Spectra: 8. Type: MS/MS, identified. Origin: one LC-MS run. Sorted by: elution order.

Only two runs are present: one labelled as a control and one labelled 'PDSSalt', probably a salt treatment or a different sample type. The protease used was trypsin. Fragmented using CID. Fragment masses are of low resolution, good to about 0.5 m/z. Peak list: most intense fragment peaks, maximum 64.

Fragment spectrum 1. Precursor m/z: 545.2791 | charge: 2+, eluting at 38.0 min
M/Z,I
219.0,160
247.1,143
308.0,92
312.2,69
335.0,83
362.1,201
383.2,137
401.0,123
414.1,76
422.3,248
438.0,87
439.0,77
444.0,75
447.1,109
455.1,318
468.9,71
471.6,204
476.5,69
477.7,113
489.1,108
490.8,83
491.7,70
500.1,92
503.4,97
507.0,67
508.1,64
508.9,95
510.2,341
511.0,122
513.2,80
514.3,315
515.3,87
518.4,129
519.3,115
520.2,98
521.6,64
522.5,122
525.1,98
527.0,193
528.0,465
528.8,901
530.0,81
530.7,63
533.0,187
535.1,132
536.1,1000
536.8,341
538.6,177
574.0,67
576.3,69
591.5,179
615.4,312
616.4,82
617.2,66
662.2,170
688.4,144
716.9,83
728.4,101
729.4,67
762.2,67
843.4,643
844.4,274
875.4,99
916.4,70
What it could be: {"FVDLTMAHR": "99%"}
Monoisotopic mass: 1088.5437 Da
Fragment assignments:
* 312.2 = y2+
* 383.2 = y3+
* 514.3 = y4+
* 615.4 = y5+
* 728.4 = y6+
* 843.4 = y7+
* 422.3 = y7++
* 247.1 = b2+
* 362.1 = b3+
* 576.3 = b5+
* 536.1 = precursor-H2O++
* 515.3 = y4+ 13C
* 616.4 = y5+ 13C
* 844.4 = y7+ 13C

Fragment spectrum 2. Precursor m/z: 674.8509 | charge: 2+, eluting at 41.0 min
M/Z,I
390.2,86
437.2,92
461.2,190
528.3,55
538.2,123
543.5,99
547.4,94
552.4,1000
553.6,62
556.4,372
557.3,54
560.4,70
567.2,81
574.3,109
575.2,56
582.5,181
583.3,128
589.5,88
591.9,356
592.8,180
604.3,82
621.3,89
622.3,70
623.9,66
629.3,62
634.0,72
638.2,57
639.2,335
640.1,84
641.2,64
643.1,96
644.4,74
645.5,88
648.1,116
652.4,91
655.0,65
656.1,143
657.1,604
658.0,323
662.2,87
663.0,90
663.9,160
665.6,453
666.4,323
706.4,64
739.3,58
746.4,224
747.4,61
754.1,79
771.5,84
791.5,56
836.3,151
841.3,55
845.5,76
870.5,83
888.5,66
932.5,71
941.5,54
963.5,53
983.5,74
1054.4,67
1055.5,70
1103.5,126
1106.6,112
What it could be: {"EISSSVTAIANEK": "99%"}
Monoisotopic mass: 1347.6882 Da
Fragment assignments:
* 390.2 = y3+
* 461.2 = y4+
* 574.3 = y5+
* 645.5 = y6+
* 746.4 = y7+
* 845.5 = y8+
* 932.5 = y9+
* 1106.6 = y11+
* 888.5 = b9+
* 870.5 = b9-H2O+
* 941.5 = b10-H2O+
* 1055.5 = b11-H2O+
* 665.6 = precursor-H2O++

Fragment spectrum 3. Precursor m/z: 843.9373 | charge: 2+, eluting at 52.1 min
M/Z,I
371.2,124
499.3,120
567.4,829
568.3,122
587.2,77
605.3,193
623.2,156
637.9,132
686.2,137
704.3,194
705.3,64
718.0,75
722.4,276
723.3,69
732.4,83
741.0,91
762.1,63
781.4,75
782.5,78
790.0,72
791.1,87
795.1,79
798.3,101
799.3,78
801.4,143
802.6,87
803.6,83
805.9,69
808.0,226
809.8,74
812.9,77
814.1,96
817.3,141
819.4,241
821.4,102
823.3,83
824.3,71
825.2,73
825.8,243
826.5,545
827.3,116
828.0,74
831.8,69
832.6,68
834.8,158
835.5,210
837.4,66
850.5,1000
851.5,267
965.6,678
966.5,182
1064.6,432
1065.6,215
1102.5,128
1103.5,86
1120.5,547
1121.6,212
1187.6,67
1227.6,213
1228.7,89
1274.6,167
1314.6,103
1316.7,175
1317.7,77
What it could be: {"SPTSSYVDPSVPVPVR": "90%"}
Monoisotopic mass: 1685.8625 Da
Fragment assignments:
* 371.2 = y3+
* 567.4 = y5+
* 850.5 = y8+
* 965.6 = y9+
* 1064.6 = y10+
* 1227.6 = y11+
* 1314.6 = y12+
* 623.2 = b6+
* 722.4 = b7+
* 837.4 = b8+
* 1120.5 = b11+
* 1316.7 = b13+
* 605.3 = b6-H2O+
* 704.3 = b7-H2O+
* 819.4 = b8-H2O+
* 1102.5 = b11-H2O+
* 834.8 = precursor-H2O++
* 568.3 = y5+ 13C
* 723.3 = b7+ 13C
* 851.5 = y8+ 13C
* 966.5 = y9+ 13C
* 1065.6 = y10+ 13C
* 1103.5 = b11-H2O+ 13C
* 1121.6 = b11+ 13C
* 1228.7 = y11+ 13C
* 1317.7 = b13+ 13C

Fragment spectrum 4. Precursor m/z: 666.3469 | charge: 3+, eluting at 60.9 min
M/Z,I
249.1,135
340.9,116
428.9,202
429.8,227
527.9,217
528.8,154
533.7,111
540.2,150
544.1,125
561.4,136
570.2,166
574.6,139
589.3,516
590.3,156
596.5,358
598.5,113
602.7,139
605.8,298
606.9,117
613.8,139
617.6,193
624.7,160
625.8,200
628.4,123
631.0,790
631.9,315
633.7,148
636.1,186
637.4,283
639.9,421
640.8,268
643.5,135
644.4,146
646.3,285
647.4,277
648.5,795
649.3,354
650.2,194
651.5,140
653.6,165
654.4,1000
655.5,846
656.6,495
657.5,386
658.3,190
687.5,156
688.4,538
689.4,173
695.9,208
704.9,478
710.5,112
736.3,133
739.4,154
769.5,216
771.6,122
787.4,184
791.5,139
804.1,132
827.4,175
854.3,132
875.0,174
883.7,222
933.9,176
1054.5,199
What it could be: {"SSIQLHLDGSTAVVEDIGR": "90%"}
Monoisotopic mass: 1996.0225 Da
Fragment assignments:
* 589.3 = y5+
* 688.4 = y6+
* 787.4 = y7+
* 791.5 = y15++
* 570.2 = b11++
* 605.8 = b12++
* 704.9 = b14++
* 883.7 = b17++
* 769.5 = b15++ or y7-H2O+
* 590.3 = y5+ 13C
* 689.4 = y6+ 13C

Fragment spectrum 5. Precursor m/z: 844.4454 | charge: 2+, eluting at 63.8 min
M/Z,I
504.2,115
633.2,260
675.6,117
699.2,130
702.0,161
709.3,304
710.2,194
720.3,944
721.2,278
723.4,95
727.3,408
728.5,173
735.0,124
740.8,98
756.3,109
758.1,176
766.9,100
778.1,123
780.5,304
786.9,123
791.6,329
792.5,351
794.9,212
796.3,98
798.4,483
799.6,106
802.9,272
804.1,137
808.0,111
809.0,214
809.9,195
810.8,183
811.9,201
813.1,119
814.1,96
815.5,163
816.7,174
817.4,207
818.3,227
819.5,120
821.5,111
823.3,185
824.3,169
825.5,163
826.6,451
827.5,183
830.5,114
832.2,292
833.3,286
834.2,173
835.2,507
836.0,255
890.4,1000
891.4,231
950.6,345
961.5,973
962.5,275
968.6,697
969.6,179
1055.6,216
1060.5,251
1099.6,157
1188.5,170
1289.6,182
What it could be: {"ATLLTQVAGLSEEEAR": "99%"}
Monoisotopic mass: 1686.8788 Da
Fragment assignments:
* 504.2 = y4+
* 633.2 = y5+
* 720.3 = y6+
* 890.4 = y8+
* 961.5 = y9+
* 1060.5 = y10+
* 1188.5 = y11+
* 1289.6 = y12+
* 702.0 = y13++
* 809.0 = y15++
* 727.3 = b7+
* 798.4 = b8+
* 968.6 = b10+
* 1055.6 = b11+
* 709.3 = b7-H2O+
* 780.5 = b8-H2O+
* 950.6 = b10-H2O+
* 835.2 = precursor-H2O++
* 721.2 = y6+ 13C
* 728.5 = b7+ 13C
* 799.6 = b8+ 13C
* 891.4 = y8+ 13C
* 962.5 = y9+ 13C
* 969.6 = b10+ 13C

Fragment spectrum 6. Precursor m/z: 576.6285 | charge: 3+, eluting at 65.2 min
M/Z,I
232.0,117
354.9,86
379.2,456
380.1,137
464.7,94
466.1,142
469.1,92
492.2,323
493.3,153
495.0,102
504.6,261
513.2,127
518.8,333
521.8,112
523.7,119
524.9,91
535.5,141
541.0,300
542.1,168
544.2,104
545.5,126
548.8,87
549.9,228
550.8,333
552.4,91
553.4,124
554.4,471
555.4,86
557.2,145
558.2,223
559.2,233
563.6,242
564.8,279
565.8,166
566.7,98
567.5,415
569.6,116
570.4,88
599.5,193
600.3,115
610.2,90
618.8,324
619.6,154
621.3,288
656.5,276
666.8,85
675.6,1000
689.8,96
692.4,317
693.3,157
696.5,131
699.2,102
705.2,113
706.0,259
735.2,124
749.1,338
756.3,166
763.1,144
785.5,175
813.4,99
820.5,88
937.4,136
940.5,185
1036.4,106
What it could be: {"SALNEHADVVAELFGR": "99%"}
Monoisotopic mass: 1726.8638 Da
Fragment assignments:
* 232.0 = y2+
* 379.2 = y3+
* 492.2 = y4+
* 621.3 = y5+
* 692.4 = y6+
* 785.5 = y14++
* 937.4 = b9+
* 1036.4 = b10+
* 518.8 = b10++
* 554.4 = b11++
* 618.8 = b12++
* 675.6 = b13++
* 749.1 = b14++
* 380.1 = y3+ 13C
* 693.3 = y6+ 13C

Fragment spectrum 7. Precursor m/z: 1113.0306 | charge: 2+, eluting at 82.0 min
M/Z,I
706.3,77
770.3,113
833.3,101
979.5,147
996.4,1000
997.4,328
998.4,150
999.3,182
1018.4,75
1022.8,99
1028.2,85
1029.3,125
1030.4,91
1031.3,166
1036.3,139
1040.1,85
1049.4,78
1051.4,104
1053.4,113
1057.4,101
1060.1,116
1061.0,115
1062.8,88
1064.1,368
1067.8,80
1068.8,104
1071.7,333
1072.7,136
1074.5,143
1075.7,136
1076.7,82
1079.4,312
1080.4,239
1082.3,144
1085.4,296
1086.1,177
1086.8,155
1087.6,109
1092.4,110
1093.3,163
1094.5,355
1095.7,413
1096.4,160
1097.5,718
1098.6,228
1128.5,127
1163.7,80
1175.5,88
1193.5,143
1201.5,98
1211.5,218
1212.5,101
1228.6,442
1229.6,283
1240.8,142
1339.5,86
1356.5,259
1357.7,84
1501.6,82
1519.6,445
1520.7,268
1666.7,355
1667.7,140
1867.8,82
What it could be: {"STGISLFYQMTPESLEMYK": "90%"}
Monoisotopic mass: 2224.0432 Da
Fragment assignments:
* 770.3 = y6+
* 996.4 = y8+
* 1097.5 = y9+
* 1228.6 = y10+
* 1356.5 = y11+
* 1519.6 = y12+
* 1666.7 = y13+
* 706.3 = b7+
* 1128.5 = b10+
* 1501.6 = y12-H2O+
* 979.5 = b9-H2O+
* 1211.5 = b11-H2O+ or y10-NH3+
* 1098.6 = y9+ 13C
* 1357.7 = y11+ 13C
* 1520.7 = y12+ 13C
* 1667.7 = y13+ 13C

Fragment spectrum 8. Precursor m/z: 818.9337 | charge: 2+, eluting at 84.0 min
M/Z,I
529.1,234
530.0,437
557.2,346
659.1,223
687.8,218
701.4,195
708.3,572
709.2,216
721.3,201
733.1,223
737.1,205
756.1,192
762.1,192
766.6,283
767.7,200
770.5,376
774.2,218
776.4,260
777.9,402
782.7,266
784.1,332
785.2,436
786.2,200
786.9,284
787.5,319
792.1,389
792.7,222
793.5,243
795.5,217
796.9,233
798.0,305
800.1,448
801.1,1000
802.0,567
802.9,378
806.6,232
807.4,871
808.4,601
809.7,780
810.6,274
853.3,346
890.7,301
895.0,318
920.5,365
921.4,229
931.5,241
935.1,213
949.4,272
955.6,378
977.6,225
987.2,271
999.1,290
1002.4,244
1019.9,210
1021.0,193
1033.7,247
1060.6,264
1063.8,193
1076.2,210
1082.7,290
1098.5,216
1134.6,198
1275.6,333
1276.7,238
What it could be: {"M(+15.99)TLNQLLVELDGFK": "90%"}
Monoisotopic mass: 1635.8542 Da
Fragment assignments:
* 708.3 = y6+
* 807.4 = y7+
* 920.5 = y8+
* 1033.7 = y9+
* 1275.6 = y11+
* 809.7 = precursor-H2O++
* 709.2 = y6+ 13C
* 921.4 = y8+ 13C
* 1276.7 = y11+ 13C